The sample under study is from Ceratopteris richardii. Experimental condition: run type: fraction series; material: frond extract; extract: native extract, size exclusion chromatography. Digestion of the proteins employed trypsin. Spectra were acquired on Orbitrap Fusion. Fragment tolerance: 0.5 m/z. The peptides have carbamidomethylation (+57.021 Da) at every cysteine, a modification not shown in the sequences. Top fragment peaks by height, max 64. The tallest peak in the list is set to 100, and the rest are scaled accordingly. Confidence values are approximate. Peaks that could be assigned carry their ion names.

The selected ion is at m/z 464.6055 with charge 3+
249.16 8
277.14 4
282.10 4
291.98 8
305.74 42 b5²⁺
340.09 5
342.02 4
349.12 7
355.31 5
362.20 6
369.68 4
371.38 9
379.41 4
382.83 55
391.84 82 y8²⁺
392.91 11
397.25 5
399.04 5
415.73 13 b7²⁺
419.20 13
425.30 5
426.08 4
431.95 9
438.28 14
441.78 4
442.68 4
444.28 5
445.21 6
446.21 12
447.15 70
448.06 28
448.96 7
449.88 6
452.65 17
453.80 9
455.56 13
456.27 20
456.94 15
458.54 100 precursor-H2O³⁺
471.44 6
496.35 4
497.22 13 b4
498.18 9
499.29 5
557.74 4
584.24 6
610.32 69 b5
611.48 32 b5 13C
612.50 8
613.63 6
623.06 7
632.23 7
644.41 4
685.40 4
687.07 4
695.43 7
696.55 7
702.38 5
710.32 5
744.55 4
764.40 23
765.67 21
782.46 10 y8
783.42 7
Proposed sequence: KVRIIYGGSVN(+0.98)GK
Match confidence: 55%
Alternative assignments: another sequence or form (45%)
Neutral mass: 1390.795 Da